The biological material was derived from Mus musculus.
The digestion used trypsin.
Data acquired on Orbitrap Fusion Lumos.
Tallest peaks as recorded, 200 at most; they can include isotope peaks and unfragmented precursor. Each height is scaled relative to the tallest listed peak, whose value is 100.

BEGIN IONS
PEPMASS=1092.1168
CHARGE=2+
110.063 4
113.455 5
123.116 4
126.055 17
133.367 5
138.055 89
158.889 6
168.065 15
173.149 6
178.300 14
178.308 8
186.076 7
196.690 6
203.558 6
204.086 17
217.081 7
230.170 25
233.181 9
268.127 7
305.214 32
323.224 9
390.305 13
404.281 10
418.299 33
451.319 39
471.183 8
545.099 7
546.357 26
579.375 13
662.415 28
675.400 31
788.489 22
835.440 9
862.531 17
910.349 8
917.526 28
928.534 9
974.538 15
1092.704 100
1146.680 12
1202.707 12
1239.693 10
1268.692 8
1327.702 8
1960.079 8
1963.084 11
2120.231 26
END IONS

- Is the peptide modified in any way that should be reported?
  Yes, it is modified: a TMTpro tag on the N-terminus, oxidation on M12 and a TMTpro tag on K14.

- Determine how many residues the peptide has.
  Length: 14 residues.

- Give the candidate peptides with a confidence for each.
    (tmtpro)-LQELEGPSVSIM(ox)QK(tmtpro) (99%)

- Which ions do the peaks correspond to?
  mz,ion
451.319,y1
579.375,y2
418.299,b1
546.357,b2
675.400,b3
788.489,b4
917.526,b5
974.538,b6
662.415,y3-CH4SO
862.531,y5-CH4SO
1202.707,y9-CH4SO
1239.693,b9-H2O
1327.702,b10-NH3
390.305,a1
305.214,tag ion

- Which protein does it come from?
  Collagen alpha-1(XIV) chain (Col14a1, Q80X19), residues 992 to 1005.

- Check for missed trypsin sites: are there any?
  No site was missed.